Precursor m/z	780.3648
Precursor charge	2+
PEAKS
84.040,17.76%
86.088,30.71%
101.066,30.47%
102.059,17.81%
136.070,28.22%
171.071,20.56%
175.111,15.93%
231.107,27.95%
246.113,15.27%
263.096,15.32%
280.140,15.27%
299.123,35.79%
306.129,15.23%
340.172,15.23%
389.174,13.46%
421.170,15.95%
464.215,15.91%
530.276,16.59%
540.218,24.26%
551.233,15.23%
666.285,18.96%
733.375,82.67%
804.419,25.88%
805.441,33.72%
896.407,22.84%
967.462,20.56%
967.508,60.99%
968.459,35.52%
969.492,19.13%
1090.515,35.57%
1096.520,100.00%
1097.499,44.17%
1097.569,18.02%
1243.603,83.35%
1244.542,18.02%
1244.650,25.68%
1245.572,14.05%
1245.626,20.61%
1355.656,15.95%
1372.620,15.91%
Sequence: STQFEYAWC[+57.0215]LVR (confidence 90%)
Modifications: carbamidomethylation on C9
Elemental formula: C71H102N18O20S
Share of listed intensity explained: 29%
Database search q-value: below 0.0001
Organism: Homo sapiens
Observed mass: 1558.715 Da
Stretches of unproven order: S1-Q3, E5-Y6, W8-R12
Peak annotations:
464.215  b4
530.276  y4-NH3
733.375  y5
804.419  y6
1096.520  y8
1243.603  y9

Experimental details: The sample material stems from Homo sapiens. Conditions of this sample: strain: induced pluripotent stem cell line 606A1, passage 46; material: cell lysate. Protein cleavage by trypsin. Instrument: TripleTOF 5600.